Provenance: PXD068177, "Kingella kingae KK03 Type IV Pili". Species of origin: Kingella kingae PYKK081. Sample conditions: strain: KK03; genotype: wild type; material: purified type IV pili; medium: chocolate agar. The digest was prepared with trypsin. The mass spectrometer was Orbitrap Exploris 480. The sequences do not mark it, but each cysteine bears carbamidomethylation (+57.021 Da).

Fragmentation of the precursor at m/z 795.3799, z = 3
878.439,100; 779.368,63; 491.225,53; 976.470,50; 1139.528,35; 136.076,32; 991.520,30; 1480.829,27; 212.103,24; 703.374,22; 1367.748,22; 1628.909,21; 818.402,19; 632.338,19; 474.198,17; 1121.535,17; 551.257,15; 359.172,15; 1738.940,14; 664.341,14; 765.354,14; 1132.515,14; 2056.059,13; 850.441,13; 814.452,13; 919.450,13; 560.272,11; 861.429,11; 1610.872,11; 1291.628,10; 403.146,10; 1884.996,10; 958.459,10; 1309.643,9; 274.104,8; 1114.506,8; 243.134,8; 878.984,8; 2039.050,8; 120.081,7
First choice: TGDEIGPYELGIYGTDASEIAGR
Conf.: highly likely, 90%
Calculated mass: 2383.1179 Da
Explained intensity: 33%
Bonds covered: 10 of 22
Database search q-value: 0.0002
Protein match: Factor H binding protein-like C-terminal domain-containing protein (NCTC10529_01327, A0AAX2J5H2)
Location: 309-331
Protein's organism: Kingella kingae
Order taken from the database: T1-D3, I5-L10, S18-R23
Identified fragments: 136.076 -> imm. Y, 274.104 -> b_3, 403.146 -> b_4, 560.272 -> internal-PYELG, 632.338 -> y_6, 703.374 -> y_7, 818.402 -> y_8, 919.450 -> y_9, 958.459 -> y_10-H2O, 976.470 -> y_10, 1114.506 -> b_11-H2O, 1132.515 -> b_11, 1139.528 -> y_11, 1291.628 -> y_13-H2O, 1309.643 -> y_13